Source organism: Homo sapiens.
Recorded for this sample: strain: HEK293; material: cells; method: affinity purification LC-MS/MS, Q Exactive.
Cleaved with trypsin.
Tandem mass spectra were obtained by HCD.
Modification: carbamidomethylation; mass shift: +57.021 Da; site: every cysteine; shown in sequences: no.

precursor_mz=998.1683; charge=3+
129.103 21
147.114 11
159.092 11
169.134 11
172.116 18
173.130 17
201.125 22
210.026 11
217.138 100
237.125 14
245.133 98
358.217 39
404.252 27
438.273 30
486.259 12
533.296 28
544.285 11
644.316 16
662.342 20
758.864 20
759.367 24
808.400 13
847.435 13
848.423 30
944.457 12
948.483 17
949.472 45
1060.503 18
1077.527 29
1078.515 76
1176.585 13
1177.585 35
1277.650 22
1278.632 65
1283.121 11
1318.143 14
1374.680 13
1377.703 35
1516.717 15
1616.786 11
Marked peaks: 129.103 is y1-H2O | 147.114 is y1 | 159.092 is immonium W | 173.130 is int(VT-CO) | 201.125 is int(VT) | 217.138 is a2 | 245.133 is b2 | 358.217 is b3 | 404.252 is y4 | 486.259 is int(KEEV) | 533.296 is y5 | 544.285 is b5 | 662.342 is y6 | 758.864 is b13²⁺ | 759.367 is b13²⁺+i | 808.400 is b14²⁺ | 848.423 is y7 | 944.457 is b9 | 949.472 is y8 | 1060.503 is y9-H2O | 1078.515 is y9 | 1177.585 is y10 | 1278.632 is y11 | 1318.143 is y23²⁺ | 1374.680 is y24²⁺ | 1377.703 is y12 | 1516.717 is b13
Match: MLLADQGQSWKEEVVTVETWQ[Deamidated]EGSLK (high)
Modified residues: deamidation on Q21
Precursor neutral mass: 2991.483 Da
Residues the ladder does not order: M1-L2, A4-D5, Q6-S9, W10-E13, G23-L25